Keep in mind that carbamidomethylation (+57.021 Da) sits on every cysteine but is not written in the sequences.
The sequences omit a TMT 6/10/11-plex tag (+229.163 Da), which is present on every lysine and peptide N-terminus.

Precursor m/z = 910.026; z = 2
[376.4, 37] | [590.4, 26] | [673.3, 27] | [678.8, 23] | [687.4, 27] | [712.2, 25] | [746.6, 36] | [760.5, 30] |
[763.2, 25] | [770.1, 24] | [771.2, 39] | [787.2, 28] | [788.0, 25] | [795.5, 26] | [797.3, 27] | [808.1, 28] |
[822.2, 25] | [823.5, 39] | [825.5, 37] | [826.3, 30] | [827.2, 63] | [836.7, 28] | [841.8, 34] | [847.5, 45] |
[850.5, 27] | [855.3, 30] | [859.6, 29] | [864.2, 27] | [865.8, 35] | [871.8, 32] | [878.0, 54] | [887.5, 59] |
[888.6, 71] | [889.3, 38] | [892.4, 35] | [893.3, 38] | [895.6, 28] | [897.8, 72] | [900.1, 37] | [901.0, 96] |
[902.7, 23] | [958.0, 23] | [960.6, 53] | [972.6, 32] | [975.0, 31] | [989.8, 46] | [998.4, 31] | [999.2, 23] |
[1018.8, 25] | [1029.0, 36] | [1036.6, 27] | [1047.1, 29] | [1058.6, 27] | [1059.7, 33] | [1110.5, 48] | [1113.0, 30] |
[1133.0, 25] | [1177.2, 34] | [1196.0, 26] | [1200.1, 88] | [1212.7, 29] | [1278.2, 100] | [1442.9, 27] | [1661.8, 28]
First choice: FGGVQELLNQQK [90%]
Calculated mass: 1818.0405 Da; Intensity explained: 18%; Species: Homo sapiens
Peaks accounted for: y1 376.4, y4 746.6, y5 859.6, y6 972.6, y11 1442.9, b4 590.4, b6 847.5, b7 960.6, y8-NH3 1212.7, precursor-H2O 2+ 901.0

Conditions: This sample is of Homo sapiens origin. Conditions of this sample: fraction: 2. The peptides come from proteins digested with trypsin. Acquisition details: instrument Orbitrap Fusion Lumos, fragmentation CID. Fragment tolerance: 0.5 m/z.